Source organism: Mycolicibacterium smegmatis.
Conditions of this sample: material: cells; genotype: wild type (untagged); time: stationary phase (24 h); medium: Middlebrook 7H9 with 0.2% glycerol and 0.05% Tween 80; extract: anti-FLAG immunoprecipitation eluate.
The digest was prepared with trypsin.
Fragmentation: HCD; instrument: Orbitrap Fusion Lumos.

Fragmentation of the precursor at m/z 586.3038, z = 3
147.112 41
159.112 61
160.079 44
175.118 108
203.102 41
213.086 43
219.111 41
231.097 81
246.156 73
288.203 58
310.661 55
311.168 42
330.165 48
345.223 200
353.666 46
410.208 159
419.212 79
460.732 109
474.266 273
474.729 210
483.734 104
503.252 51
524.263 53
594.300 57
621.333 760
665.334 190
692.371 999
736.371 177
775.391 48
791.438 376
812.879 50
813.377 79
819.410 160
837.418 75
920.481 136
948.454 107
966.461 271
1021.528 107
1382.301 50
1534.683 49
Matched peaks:
y1 175.118
TE-CO internal 203.102
TE-H2O internal 213.086
AF internal 219.111
TE internal 231.097
y2 246.156
y5²⁺ 311.168
TEV internal 330.165
y3 345.223
b9-H2O²⁺ 410.208
b9²⁺ 419.212
y4 474.266
b10-H2O²⁺ 474.729
b10²⁺ 483.734
b11-H2O²⁺ 524.263
b6 594.300
y5 621.333
b7 665.334
y6 692.371
b8 736.371
y7 791.438
b9-H2O 819.410
b9 837.418
y8 920.481
b10-H2O 948.454
b10 966.461
y9 1021.528
Proposed sequence: ITHGANAATEVAFEVAR
Assignment confidence: 99%
Precursor error: -0.5 ppm
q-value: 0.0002
Order taken from the database: I1-N6